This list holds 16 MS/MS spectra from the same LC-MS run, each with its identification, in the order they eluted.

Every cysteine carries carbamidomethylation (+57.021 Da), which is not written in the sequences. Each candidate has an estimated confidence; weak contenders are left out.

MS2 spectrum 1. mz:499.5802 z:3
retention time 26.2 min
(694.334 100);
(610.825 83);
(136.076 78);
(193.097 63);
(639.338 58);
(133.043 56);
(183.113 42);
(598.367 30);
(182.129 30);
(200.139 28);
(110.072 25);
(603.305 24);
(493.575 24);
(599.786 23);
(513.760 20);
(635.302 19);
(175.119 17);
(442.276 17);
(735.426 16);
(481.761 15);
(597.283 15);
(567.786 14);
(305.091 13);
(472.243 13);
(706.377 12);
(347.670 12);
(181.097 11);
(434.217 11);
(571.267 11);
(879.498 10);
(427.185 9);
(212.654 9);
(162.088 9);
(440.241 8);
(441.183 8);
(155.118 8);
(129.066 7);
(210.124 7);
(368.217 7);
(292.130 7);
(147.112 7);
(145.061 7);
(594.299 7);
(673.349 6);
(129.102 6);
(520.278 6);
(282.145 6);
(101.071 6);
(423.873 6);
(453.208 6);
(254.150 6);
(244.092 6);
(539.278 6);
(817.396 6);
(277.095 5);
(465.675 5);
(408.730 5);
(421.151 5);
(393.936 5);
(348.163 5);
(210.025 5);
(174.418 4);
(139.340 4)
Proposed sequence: QVAGDM(ox)GSHVGPGIR [99%]
Modified residues: oxidation on M6 | Bond coverage: 9 of 14 | Protein: Transmembrane protein 132A (Tmem132a, Q80WF4) | Residues: 791-805
Annotated peaks: y6 = 598.37, a2 = 200.14, immonium H = 110.07, y13-CH4SO^2 = 603.31, precursor-H2O^3 = 493.58, y12^2 = 599.79, y10^2 = 513.76, y13^2 = 635.30, y1 = 175.12, y4 = 442.28, y7 = 735.43, y10-CH4SO^2 = 481.76, y12-CH4SO^2 = 567.79, y11^2 = 571.27, y9^2 = 440.24, b9-H2O^2 = 441.18, b2-H2O = 210.12, y7^2 = 368.22, b3-NH3 = 282.15, a1 = 101.07, y13^3 = 423.87, b5-H2O = 453.21, int(VGP) = 254.15, int(AGD) = 244.09, y11-CH4SO^2 = 539.28

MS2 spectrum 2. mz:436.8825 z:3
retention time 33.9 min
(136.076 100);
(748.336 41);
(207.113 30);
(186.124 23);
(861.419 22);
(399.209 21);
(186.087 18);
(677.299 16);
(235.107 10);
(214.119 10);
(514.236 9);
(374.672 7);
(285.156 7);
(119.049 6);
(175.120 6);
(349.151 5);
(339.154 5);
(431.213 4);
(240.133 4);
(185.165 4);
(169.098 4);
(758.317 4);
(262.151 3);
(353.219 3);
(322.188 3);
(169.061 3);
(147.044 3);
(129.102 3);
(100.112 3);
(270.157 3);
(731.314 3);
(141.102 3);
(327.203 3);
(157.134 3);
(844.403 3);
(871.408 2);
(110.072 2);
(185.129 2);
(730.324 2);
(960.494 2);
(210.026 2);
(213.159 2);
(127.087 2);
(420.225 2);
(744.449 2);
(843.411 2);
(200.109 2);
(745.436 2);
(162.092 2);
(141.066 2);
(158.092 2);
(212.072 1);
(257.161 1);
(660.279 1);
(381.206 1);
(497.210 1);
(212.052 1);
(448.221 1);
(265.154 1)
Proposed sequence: YANVIAYDHSR [99%]
Modified residues: none | Bond coverage: 9 of 10
Annotated peaks: immonium Y = 136.08, y6 = 748.34, a2 = 207.11, int(NV-CO) = 186.12, y7 = 861.42, y3 = 399.21, int(AN) = 186.09, y5 = 677.30, b2 = 235.11, int(NV) = 214.12, y4 = 514.24, y6^2 = 374.67, int(ANV) = 285.16, y1 = 175.12, b3 = 349.15, y5^2 = 339.15, y7^2 = 431.21, int(VI-CO) = 185.17, y2 = 262.15, y6-NH3 = 731.31, int(NVI) = 327.20, int(IA-CO) = 157.13, immonium H = 110.07, int(IA) = 185.13, y6-H2O = 730.32, y8 = 960.49, int(VI) = 213.16, a4 = 420.23, y7-H2O = 843.41, y3^2 = 200.11, y1-NH3 = 158.09, y5-NH3 = 660.28, y4-NH3 = 497.21, b4 = 448.22

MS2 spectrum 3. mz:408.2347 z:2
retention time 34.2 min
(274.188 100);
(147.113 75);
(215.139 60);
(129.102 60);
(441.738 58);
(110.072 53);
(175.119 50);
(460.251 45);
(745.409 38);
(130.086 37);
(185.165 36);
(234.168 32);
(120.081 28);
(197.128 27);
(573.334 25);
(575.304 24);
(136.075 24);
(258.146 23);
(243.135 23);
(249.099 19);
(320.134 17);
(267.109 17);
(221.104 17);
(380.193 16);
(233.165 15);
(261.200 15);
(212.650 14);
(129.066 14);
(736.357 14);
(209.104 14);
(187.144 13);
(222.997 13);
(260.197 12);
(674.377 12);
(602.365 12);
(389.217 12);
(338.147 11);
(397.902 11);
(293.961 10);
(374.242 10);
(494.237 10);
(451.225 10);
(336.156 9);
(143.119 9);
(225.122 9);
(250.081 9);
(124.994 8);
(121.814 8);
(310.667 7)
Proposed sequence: EIIADVR [95%]
Modified residues: none | Bond coverage: 5 of 6
Annotated peaks: y2 = 274.19, a2 = 215.14, y1 = 175.12, y4 = 460.25, y5 = 573.33, b2 = 243.14, y3 = 389.22, b2-H2O = 225.12

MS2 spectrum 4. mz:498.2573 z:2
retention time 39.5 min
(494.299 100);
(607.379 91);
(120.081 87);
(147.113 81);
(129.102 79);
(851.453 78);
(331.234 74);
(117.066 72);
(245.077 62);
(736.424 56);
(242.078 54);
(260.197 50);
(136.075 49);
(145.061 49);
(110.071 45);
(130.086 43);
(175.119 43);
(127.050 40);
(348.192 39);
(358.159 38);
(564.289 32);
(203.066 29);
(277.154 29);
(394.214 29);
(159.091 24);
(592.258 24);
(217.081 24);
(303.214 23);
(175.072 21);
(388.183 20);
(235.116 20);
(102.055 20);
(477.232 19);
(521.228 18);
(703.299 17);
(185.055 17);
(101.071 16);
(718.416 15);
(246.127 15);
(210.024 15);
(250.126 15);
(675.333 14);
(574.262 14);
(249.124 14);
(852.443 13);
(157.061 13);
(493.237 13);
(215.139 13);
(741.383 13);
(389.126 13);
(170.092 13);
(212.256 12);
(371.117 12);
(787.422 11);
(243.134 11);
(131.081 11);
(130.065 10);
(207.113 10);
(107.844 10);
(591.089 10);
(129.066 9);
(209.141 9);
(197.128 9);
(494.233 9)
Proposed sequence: GSDELYAIK [99%]
Modified residues: none | Bond coverage: 7 of 8 | Protein: Protein kinase C gamma type (Prkcg, P63318) | Residues: 372-380
Annotated peaks: y4 = 494.30, y5 = 607.38, y1 = 147.11, y1-H2O = 129.10, y7 = 851.45, y3 = 331.23, a2 = 117.07, int(DE) = 245.08, y6 = 736.42, b3-H2O = 242.08, y2 = 260.20, immonium Y = 136.08, b2 = 145.06, y1-NH3 = 130.09, b2-H2O = 127.05, int(LYA) = 348.19, int(DEL) = 358.16, int(SD) = 203.07, int(LY) = 277.15, int(DE-CO) = 217.08, int(SD-CO) = 175.07, immonium E = 102.06, int(ELYA) = 477.23, int(DELY) = 521.23, int(SD-H2O) = 185.06, y6-H2O = 718.42, int(EL-CO) = 215.14, b4 = 389.13, b4-H2O = 371.12, int(EL) = 243.13

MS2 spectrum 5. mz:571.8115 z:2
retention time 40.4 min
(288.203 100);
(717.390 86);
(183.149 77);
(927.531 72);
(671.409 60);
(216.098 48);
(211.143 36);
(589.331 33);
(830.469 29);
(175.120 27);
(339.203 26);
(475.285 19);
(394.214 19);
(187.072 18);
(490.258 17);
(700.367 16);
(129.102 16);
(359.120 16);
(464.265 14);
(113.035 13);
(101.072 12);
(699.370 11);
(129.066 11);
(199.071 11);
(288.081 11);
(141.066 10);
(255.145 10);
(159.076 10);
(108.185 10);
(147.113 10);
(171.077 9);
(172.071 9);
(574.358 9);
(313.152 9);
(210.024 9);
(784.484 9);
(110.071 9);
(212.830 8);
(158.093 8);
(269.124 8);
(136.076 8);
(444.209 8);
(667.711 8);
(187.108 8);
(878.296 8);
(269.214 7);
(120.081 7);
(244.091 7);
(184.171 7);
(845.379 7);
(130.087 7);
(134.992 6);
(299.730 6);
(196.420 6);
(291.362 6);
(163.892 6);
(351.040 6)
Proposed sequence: TNPIQVSDIR [99%]
Modified residues: none | Bond coverage: 7 of 9
Annotated peaks: y2 = 288.20, y6 = 717.39, int(PI-CO) = 183.15, y8 = 927.53, b2 = 216.10, int(PI) = 211.14, y5 = 589.33, y7 = 830.47, y1 = 175.12, int(PIQ) = 339.20, y4 = 490.26, y6-NH3 = 700.37, y8^2 = 464.27, immonium Q = 101.07, y6-H2O = 699.37, b2-NH3 = 199.07, b3 = 313.15, y1-NH3 = 158.09, int(VS) = 187.11

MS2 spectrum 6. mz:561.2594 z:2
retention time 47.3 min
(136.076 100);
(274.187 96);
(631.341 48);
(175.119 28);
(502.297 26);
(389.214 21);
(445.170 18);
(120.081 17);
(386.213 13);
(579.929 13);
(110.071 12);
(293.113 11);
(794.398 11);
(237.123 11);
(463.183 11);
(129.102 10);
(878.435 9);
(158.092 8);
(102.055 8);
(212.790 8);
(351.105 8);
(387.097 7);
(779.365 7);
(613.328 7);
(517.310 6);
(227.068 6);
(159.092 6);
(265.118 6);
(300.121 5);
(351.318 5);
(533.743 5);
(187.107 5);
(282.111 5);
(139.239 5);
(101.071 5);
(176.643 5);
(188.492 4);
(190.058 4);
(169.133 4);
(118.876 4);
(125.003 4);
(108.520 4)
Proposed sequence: (pyro)-QDTYELDVR [99%]
Modified residues: cyclisation to pyroglutamate on the N-terminus | Bond coverage: 7 of 8
Annotated peaks: immonium Y = 136.08, y2 = 274.19, y5 = 631.34, y1 = 175.12, y4 = 502.30, y3 = 389.21, int(YE) = 293.11, y6 = 794.40, int(TY-CO) = 237.12, y7-NH3 = 878.44, y1-NH3 = 158.09, immonium E = 102.06, y5-H2O = 613.33, b2 = 227.07, int(TY) = 265.12, a3 = 300.12, immonium Q = 101.07

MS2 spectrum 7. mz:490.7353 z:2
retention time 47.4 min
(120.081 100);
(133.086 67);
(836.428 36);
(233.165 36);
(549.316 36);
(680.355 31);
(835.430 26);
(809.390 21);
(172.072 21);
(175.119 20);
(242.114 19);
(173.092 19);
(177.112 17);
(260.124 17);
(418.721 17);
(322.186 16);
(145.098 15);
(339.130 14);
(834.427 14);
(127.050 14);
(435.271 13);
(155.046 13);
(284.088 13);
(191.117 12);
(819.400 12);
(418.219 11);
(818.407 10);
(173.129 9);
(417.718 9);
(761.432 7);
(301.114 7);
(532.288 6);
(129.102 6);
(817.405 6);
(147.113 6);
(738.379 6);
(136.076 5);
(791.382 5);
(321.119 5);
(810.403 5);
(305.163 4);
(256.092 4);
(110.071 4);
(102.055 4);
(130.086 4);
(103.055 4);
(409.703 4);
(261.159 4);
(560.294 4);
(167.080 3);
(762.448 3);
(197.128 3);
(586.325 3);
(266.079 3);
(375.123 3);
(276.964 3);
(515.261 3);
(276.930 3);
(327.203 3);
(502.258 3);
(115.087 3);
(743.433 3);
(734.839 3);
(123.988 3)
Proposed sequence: GNEMNLFR [99%]
Modified residues: none | Bond coverage: 6 of 7
Annotated peaks: immonium F = 120.08, y4 = 549.32, y5 = 680.36, y6 = 809.39, b2 = 172.07, y1 = 175.12, y2 = 322.19, y3 = 435.27, b2-NH3 = 155.05, b3-NH3 = 284.09, b3 = 301.11, y4-NH3 = 532.29, y6-H2O = 791.38, y2-NH3 = 305.16, immonium E = 102.06

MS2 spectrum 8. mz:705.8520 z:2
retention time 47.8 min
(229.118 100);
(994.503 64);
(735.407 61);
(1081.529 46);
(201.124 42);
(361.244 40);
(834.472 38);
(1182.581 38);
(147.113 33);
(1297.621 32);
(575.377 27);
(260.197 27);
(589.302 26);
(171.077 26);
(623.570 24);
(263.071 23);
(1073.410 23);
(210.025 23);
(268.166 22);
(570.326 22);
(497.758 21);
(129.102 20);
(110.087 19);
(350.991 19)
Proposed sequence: IDTSCVCTLTIK [99%]
Modified residues: only the fixed ones | Bond coverage: 10 of 11
Annotated peaks: b2 = 229.12, y8 = 994.50, y6 = 735.41, y9 = 1081.53, a2 = 201.12, y3 = 361.24, y7 = 834.47, y10 = 1182.58, y1 = 147.11, y11 = 1297.62, y5 = 575.38, y2 = 260.20, y8^2 = 497.76, y1-H2O = 129.10

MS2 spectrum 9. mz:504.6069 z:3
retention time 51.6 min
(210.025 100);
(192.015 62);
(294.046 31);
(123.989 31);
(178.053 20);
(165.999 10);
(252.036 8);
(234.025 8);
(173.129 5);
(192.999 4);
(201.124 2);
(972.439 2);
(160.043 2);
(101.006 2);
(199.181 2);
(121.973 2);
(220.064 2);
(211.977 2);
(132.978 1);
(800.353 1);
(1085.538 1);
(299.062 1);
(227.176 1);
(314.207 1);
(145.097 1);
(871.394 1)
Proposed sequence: SLLLLTAEEHTER [90%]
Modified residues: none | Bond coverage: 5 of 12 | Protein: Interferon alpha and beta receptor subunit 1 (Ifnar1, D3ZDS9) | Residues: 534-546
Annotated peaks: a2 = 173.13, b2 = 201.12, y8 = 972.44, y6 = 800.35, b3 = 314.21, y7 = 871.39

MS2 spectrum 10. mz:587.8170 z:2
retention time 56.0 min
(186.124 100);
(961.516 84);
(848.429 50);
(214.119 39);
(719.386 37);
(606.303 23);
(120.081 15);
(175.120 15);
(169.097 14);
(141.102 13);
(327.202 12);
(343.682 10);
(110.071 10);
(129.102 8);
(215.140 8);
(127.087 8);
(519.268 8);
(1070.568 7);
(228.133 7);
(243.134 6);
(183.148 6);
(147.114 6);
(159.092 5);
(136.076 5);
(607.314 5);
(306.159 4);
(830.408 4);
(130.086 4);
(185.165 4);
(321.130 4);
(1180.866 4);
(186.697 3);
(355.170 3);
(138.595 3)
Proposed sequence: NVLELSNVMR [99%]
Modified residues: none | Bond coverage: 7 of 9
Annotated peaks: a2 = 186.12, y8 = 961.52, y7 = 848.43, b2 = 214.12, y6 = 719.39, y5 = 606.30, y1 = 175.12, b3 = 327.20, int(LE-CO) = 215.14, y4 = 519.27, int(LE) = 243.13, y2 = 306.16

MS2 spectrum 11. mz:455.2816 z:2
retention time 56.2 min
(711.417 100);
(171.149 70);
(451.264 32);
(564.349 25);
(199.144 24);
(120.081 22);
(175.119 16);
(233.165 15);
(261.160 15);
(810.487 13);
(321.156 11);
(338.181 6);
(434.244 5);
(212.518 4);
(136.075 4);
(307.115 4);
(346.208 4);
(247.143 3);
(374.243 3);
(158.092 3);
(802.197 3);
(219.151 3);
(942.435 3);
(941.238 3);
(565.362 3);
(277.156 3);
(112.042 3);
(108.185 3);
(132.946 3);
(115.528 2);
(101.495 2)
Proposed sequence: VVFIIYR [99%]
Modified residues: none | Bond coverage: 6 of 6
Annotated peaks: y5 = 711.42, a2 = 171.15, y3 = 451.26, y4 = 564.35, b2 = 199.14, immonium F = 120.08, y1 = 175.12, int(FI-CO) = 233.17, int(FI) = 261.16, y6 = 810.49, y2-NH3 = 321.16, y2 = 338.18, y3-NH3 = 434.24, immonium Y = 136.08, b3 = 346.21, int(VF) = 247.14, int(FII) = 374.24, y1-NH3 = 158.09, int(VF-CO) = 219.15, int(IY) = 277.16

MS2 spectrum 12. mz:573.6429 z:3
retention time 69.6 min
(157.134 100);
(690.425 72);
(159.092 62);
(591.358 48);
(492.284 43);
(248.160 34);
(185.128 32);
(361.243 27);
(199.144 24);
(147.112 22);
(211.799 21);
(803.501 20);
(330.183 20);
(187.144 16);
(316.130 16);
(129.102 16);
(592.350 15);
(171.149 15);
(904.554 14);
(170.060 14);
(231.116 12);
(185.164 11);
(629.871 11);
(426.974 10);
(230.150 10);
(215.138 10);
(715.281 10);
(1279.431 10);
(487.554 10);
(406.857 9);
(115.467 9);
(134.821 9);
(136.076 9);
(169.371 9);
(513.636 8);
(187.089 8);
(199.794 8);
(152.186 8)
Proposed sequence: ALWENNSTIVVMLTK [99%]
Modified residues: none | Bond coverage: 9 of 14
Annotated peaks: a2 = 157.13, y6 = 690.43, immonium W = 159.09, y5 = 591.36, y4 = 492.28, y2 = 248.16, b2 = 185.13, y3 = 361.24, int(VV) = 199.14, y1 = 147.11, y7 = 803.50, int(VVM) = 330.18, int(TI-CO) = 187.14, int(WE) = 316.13, y1-H2O = 129.10, int(VV-CO) = 171.15, y8 = 904.55, int(VM) = 231.12, y2-H2O = 230.15, int(TI) = 215.14

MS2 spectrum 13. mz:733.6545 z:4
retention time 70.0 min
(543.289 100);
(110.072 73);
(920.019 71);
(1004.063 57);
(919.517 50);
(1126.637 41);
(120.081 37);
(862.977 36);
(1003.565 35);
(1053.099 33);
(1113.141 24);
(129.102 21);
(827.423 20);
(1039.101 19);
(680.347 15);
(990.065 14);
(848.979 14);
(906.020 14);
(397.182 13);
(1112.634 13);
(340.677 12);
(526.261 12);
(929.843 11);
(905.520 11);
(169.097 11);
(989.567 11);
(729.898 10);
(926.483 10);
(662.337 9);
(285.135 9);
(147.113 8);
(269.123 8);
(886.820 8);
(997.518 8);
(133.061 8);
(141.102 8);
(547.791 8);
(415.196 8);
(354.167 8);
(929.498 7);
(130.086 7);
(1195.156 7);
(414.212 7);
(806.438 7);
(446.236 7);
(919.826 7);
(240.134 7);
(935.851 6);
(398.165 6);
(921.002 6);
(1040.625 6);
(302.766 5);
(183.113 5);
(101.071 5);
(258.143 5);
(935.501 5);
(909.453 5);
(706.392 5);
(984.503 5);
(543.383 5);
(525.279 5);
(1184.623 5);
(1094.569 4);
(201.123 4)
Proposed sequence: (pyro)-QLEVPRPYIAARFSILPAVFHPGNQK [90%]
Modified residues: cyclisation to pyroglutamate on the N-terminus | Bond coverage: 12 of 25
Annotated peaks: y5 = 543.29, immonium H = 110.07, b16^2 isotope = 920.02, b18^2 isotope = 1004.06, b16^2 = 919.52, b20^2 = 1126.64, immonium F = 120.08, b15^2 = 862.98, b18^2 = 1003.57, b19^2 = 1053.10, y1-H2O = 129.10, y7 = 827.42, y6 = 680.35, int(PGNQ) = 397.18, y6^2 = 340.68, y5-NH3 = 526.26, int(PA) = 169.10, y8 = 926.48, int(FH) = 285.14, y1 = 147.11, int(PGN) = 269.12, y9 = 997.52, int(PA-CO) = 141.10, y10^2 = 547.79, b3 = 354.17, y1-NH3 = 130.09, b21^2 = 1195.16, y7^2 = 414.21, b14^2 = 806.44, y4 = 446.24, int(SI-H2O) = 183.11, immonium Q = 101.07, y2-NH3 = 258.14, y8-NH3 = 909.45, b6 = 706.39, y10 = 1094.57, int(SI) = 201.12

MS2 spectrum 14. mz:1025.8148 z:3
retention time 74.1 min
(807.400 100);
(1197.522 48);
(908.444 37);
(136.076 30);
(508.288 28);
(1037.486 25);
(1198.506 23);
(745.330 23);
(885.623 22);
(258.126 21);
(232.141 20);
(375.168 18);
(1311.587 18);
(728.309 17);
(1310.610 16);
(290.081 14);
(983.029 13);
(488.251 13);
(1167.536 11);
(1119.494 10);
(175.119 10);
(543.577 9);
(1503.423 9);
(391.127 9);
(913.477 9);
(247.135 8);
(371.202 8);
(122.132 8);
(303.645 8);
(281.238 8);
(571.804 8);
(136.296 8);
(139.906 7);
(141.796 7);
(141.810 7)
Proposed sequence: AWLENMPYNIYIGEAICETPSDLYGR [90%]
Modified residues: only the fixed ones | Bond coverage: 12 of 25
Annotated peaks: y7 = 807.40, y10 = 1197.52, y8 = 908.44, immonium Y = 136.08, y4 = 508.29, y9 = 1037.49, b6 = 745.33, b2 = 258.13, y2 = 232.14, int(PYN) = 375.17, b6-NH3 = 728.31, y11 = 1310.61, int(CE) = 290.08, int(PYNI) = 488.25, b9 = 1119.49, y1 = 175.12, int(CET) = 391.13, b3 = 371.20, y5-NH3^2 = 303.65

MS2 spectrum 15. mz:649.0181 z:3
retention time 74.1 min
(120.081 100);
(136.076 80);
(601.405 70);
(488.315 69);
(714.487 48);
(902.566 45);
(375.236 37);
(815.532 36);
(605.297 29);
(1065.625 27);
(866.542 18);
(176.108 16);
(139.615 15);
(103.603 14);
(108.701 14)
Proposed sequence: FTNIEFQYSTLLLSIR [99%]
Modified residues: none | Bond coverage: 8 of 15
Annotated peaks: immonium F = 120.08, immonium Y = 136.08, y5 = 601.41, y4 = 488.32, y6 = 714.49, y8 = 902.57, y3 = 375.24, y7 = 815.53, b5 = 605.30, y9 = 1065.63

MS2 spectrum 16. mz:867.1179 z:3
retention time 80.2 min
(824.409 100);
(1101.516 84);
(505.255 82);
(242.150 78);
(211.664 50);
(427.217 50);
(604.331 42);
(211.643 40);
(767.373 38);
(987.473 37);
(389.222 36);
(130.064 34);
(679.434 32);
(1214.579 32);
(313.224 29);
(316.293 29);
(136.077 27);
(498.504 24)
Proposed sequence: AGLVFPTEVWTALLNYGYVGCIR [90%]
Modified residues: only the fixed ones | Bond coverage: 5 of 22
Annotated peaks: y7 = 824.41, y9 = 1101.52, y4 = 505.26, b3 = 242.15, int(PTEV) = 427.22, y8 = 987.47, immonium Y = 136.08

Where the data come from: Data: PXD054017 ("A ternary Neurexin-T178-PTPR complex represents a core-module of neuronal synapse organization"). Species listed for the study: Mus musculus and Rattus norvegicus. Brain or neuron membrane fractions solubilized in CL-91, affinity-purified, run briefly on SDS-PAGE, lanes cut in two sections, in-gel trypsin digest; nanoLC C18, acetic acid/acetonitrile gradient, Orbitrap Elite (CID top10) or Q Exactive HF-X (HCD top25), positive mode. Conditions of this sample: genotype: T178B knockdown (shRNA); treatment: affinity purification with anti-PTPRS; method: Q Exactive HF-X, HCD top25. Digestion of the proteins employed trypsin.